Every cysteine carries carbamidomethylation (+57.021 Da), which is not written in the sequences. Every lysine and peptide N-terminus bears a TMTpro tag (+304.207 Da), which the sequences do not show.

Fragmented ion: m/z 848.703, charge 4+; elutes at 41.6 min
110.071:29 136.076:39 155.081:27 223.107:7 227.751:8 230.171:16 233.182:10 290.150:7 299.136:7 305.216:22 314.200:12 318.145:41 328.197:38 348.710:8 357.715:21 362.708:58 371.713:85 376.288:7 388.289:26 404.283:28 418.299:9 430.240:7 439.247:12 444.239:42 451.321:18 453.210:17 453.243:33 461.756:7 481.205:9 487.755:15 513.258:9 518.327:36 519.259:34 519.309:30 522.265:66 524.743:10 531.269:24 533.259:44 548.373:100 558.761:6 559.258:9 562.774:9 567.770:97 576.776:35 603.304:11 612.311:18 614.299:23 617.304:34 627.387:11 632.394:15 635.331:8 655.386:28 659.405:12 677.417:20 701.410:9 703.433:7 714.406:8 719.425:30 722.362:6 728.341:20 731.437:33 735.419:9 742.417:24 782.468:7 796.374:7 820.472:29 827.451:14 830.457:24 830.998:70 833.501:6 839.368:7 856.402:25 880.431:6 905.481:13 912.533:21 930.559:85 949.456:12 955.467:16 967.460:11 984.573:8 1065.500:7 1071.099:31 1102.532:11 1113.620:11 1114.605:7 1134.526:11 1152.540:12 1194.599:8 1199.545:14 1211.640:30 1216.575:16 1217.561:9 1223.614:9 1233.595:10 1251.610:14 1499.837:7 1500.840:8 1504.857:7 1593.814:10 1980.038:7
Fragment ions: 451.321 = y1 +K | 548.373 = y2 +P | 677.417 = y3 +E | 833.501 = y5 +GV | 930.559 = y6 +P | 782.468 = y9(2+) +SNK | 830.998 = y10(2+) +P | 912.533 = y11(2+) +Y | 1071.099 = y14(2+) +PGY | 714.406 = y14(3+) | 404.283 = b1 +V | 518.327 = b2 +N | 655.386 = b3 +H | 328.197 = b3(2+) | 742.417 = b4 +S | 371.713 = b4(2+) | 905.481 = b5 +Y | 453.243 = b5(2+) | 533.259 = b6(2+) +C | 1152.540 = b7 +S | 576.776 = b7(2+) | 1251.610 = b8 +V | 659.405 = y3-H2O | 362.708 = b4-H2O(2+) | 444.239 = b5-H2O(2+) | 524.743 = b6-NH3(2+) | 1134.526 = b7-H2O | 567.770 = b7-H2O(2+) | 1233.595 = b8-H2O | 617.304 = b8-H2O(2+) | 949.456 = b14-H2O(2+) | 376.288 = a1 | 627.387 = a3 | 1223.614 = a8 | 155.081 = internal PG | 299.136 = internal PSN | 318.145 = internal PGY | 731.437 = internal PSNK | 110.071 = Imm-H | 136.076 = Imm-Y | 305.216 = tag ion
Suggested sequence: VNHSYCSVPGYYPSNKPGVEPK (99%)
PTMs: only the fixed ones; Explained intensity: 60%; Bonds covered: 16 of 21; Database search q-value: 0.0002; Taxon: Homo sapiens; Observed mass: 3390.783 Da; Order not fixed by the main ion series: P9-Y11, S14-K16, G18-V19
Probable second peptide in the scan: QDSSTGSYSINFVQNPNNNR [z=3] - 614.299 = y5 | 635.331 = b3 | 722.362 = b4 | 728.341 = y6 | 856.402 = y7 | 880.431 = b6 | 955.467 = y8 | 967.460 = b7 | 1217.561 = b9

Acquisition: The sample material stems from Homo sapiens. Digestion: trypsin. Acquired with HCD fragmentation.